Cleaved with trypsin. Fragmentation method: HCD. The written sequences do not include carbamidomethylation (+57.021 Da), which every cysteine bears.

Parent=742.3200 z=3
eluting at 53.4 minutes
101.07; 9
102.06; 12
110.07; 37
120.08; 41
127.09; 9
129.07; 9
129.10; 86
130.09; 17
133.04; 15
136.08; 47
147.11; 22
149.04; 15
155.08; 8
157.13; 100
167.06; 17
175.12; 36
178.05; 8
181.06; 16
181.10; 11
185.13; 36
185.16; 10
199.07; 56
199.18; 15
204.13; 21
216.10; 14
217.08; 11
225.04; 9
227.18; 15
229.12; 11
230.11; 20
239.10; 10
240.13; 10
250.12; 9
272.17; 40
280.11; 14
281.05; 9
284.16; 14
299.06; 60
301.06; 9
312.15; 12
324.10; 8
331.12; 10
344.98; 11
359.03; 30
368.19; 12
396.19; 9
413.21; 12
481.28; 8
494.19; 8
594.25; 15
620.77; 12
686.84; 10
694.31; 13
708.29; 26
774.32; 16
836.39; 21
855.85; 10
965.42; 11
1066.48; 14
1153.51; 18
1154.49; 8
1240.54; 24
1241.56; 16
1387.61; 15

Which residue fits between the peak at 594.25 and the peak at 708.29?
The separation is 114.04, consistent with asparagine (N) at residue mass 114.04.

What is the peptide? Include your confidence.
ALDTNYCFSSTEKNCCVR (very strong, 99%)

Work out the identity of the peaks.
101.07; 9 none
102.06; 12 imm(E)
110.07; 37 none
120.08; 41 imm(F)
127.09; 9 none
129.07; 9 none
129.10; 86 none
130.09; 17 none
133.04; 15 imm(C(cam))
136.08; 47 imm(Y)
147.11; 22 none
149.04; 15 none
155.08; 8 none
157.13; 100 a2
167.06; 17 none
175.12; 36 y1
178.05; 8 none
181.06; 16 none
181.10; 11 none
185.13; 36 b2
185.16; 10 none
199.07; 56 none
199.18; 15 none
204.13; 21 none
216.10; 14 none
217.08; 11 none
225.04; 9 none
227.18; 15 none
229.12; 11 none
230.11; 20 none
239.10; 10 none
240.13; 10 none
250.12; 9 none
272.17; 40 none
280.11; 14 none
281.05; 9 none
284.16; 14 none
299.06; 60 none
301.06; 9 none
312.15; 12 none
324.10; 8 none
331.12; 10 int. DTN
344.98; 11 none
359.03; 30 none
368.19; 12 none
396.19; 9 none
413.21; 12 none
481.28; 8 none
494.19; 8 int. DTNY
594.25; 15 y4
620.77; 12 y10^2
686.84; 10 none
694.31; 13 y11^2
708.29; 26 y5
774.32; 16 y12^2
836.39; 21 y6
855.85; 10 y13^2
965.42; 11 y7
1066.48; 14 y8
1153.51; 18 y9
1154.49; 8 none
1240.54; 24 y10
1241.56; 16 none
1387.61; 15 y11

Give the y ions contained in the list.
y1, y4, y5, y6, y7, y8, y9, y10, y11, y12 and y13.

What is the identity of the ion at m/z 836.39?
m/z 836.39 is identified as y6, representing the last 6 residues (KNCCVR), charge 1+.

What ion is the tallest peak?
Identity of m/z 157.13: a2 - the first 2 residues (AL), charge 1+, minus CO.